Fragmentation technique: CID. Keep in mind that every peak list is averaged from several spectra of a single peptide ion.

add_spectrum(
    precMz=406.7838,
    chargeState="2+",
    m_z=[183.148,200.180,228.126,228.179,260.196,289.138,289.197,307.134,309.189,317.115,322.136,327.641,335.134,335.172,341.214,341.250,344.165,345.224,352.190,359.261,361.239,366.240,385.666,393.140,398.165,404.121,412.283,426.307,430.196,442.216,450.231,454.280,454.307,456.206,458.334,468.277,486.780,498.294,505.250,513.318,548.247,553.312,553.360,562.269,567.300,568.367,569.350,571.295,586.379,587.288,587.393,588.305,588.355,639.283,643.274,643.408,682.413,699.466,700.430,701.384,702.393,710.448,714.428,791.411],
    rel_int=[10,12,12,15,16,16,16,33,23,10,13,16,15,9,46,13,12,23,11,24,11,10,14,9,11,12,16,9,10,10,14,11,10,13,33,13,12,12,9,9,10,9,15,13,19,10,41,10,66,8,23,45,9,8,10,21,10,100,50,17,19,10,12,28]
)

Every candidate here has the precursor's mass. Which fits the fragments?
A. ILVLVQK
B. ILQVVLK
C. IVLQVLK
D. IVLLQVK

B

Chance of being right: 0.99
Peaks accounted for:
260.20: y2
341.21: int(LQV)
341.25: y3-H2O
359.26: y3
426.31: a4
454.31: b4
458.33: y4
553.36: b5
569.35: y5-NH3
586.38: y5
587.39: y5 isotope
699.47: y6